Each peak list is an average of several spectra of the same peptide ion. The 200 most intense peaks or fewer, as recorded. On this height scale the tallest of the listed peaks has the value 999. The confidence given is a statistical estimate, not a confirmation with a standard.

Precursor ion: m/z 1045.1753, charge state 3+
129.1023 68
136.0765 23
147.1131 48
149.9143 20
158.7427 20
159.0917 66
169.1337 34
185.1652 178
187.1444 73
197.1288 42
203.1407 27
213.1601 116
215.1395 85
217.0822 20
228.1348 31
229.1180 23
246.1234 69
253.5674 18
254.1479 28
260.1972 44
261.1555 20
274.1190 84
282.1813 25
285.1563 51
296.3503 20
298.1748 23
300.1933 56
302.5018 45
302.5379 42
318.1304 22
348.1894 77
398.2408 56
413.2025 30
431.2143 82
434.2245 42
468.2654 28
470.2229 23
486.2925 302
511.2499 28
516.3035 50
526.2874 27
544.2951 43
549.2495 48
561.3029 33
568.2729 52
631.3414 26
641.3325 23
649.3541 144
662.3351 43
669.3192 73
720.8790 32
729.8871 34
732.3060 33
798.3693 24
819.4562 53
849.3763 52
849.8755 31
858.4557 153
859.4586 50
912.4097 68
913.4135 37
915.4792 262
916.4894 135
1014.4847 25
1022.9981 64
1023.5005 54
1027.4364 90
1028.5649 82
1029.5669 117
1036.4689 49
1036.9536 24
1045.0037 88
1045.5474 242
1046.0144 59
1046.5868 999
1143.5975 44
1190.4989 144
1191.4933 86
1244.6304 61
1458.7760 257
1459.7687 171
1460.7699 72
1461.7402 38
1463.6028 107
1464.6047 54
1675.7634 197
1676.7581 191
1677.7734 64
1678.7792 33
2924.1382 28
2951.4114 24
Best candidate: DAKAGIALN[+0.9840]DNFVKLVSWYDNETGYSNK
Chance of being right: 50%
Other candidates: DAKAGIALNDN[+0.9840]FVKLVSWYDNETGYSNK 40%
These differ only in where the modification sits.
Species: Escherichia coli
Peaks accounted for for the leading candidate:
- b14, 1458.7760
- y14, 1675.7634
- y14 isotope, 1676.7581
- b14 isotope, 1459.7687
- y10, 1190.4989
- y12, 1463.6028
- y9, 1027.4364
- y10 isotope, 1191.4933
- y3, 348.1894
- y6, 669.3192
- b14 2nd isotope, 1460.7699
- y8, 912.4097
- y1-H2O, 129.1023
- Imm-W, 159.0917
- y14 2nd isotope, 1677.7734
- internal LVS, 300.1933
- y12 isotope, 1464.6047
- y5, 568.2729
- y1, 147.1131
- y8 isotope, 913.4135
- b14^2, 729.8871
- y14 3rd isotope, 1678.7792
- y12^2, 732.3060
- b14-H2O^2, 720.8790
- y4, 511.2499
- internal LVS-H2O, 282.1813
- y7, 798.3693
- Imm-Y, 136.0765
- y2, 261.1555

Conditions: The sample material stems from Escherichia coli. The data were collected using HCD fragmentation.